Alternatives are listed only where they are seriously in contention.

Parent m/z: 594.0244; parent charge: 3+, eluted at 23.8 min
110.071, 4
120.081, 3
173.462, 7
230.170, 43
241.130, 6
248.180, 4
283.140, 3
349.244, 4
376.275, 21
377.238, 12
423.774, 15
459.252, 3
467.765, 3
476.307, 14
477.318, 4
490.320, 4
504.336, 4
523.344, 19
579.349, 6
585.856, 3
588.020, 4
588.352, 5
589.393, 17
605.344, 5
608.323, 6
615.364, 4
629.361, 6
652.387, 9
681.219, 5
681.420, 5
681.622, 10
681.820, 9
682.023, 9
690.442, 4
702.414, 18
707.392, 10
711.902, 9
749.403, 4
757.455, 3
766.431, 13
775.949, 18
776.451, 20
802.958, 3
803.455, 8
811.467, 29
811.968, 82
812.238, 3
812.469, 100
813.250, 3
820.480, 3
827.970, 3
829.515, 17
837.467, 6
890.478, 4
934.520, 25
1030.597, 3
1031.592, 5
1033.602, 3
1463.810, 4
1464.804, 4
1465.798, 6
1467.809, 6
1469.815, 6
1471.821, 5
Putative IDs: {"[+229.1629]-FVITRPANEFK[+229.1629]": "99%"}
Elemental formula: C78[13C]8H136N18[15N]2O20 | Calculated monoisotopic mass: 1779.0449 Da | Matched intensity: 38% | Bonds covered: 10 of 10 | Residues the ladder does not order: none
Annotation: 376.28 (y1), 523.34 (y2), 652.39 (y3), 766.43 (y4), 837.47 (y5), 934.52 (y6), 467.77 (y6^2), 702.41 (y10^2), 377.24 (b1), 476.31 (b2), 589.39 (b3), 690.44 (b4), 423.77 (b5^2), 629.36 (b9^2), 749.40 (y4-NH3), 459.25 (y6-NH3^2), 829.52 (b5-NH3), 349.24 (a1), 588.02 (parent-H2O^3), 588.35 (parent-NH3^3), 283.14 (int PAN), 120.08 (immonium F), 230.17 (intact tag)

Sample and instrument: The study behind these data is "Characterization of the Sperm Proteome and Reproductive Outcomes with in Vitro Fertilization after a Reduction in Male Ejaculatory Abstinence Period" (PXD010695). Sample origin: Homo sapiens. Recorded for this sample: material: sperm from semen; clinical group: normal. Peptides were generated by digestion with trypsin. Measured on Orbitrap Fusion (HCD).